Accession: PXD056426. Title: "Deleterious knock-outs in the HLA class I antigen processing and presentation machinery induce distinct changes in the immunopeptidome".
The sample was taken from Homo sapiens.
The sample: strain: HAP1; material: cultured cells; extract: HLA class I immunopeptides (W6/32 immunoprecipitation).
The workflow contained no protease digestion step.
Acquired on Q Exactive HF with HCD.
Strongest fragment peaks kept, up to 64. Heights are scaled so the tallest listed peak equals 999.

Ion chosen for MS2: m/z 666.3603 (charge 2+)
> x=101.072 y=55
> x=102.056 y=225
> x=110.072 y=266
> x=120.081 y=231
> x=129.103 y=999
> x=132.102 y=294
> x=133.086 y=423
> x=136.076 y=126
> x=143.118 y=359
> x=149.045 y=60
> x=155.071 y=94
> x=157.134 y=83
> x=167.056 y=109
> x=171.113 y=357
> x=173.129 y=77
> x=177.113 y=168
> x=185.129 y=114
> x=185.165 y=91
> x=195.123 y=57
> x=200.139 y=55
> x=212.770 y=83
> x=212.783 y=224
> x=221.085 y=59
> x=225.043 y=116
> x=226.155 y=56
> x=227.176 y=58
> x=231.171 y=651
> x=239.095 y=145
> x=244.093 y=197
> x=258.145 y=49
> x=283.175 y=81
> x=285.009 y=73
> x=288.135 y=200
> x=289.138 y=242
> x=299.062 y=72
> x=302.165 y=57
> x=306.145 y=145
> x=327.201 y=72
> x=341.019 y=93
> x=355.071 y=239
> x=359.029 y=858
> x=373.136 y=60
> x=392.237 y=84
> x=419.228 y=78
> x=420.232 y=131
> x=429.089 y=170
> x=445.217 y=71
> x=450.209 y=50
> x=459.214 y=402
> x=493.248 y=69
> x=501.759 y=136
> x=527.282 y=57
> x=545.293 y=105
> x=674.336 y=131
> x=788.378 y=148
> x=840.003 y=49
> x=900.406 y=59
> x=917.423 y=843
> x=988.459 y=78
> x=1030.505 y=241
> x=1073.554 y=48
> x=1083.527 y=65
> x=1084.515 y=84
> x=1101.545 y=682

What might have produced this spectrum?
KESSIENEIAVL
Confidence: almost certain, 99%
Not ruled out: none

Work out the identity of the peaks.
[(102.056, "immonium E"), (132.102, "y1"), (231.171, "y2"), (258.145, "b2"), (373.136, "int(ENE)"), (450.209, "b8-H2O(2+)"), (459.214, "b8(2+)"), (527.282, "b5-H2O"), (545.293, "b5"), (674.336, "b6"), (788.378, "b7"), (917.423, "b8"), (1030.505, "b9"), (1073.554, "a10"), (1083.527, "b10-H2O"), (1084.515, "b10-NH3"), (1101.545, "b10")]

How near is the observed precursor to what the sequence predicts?
Referenced to the computed m/z of 666.3563, the error is +6.0 ppm.

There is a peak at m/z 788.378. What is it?
That peak, m/z 788.378, is b7: the first 7 residues (KESSIEN), charge 1+.

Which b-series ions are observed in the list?
b2, b5, b6, b7, b8, b9 and b10.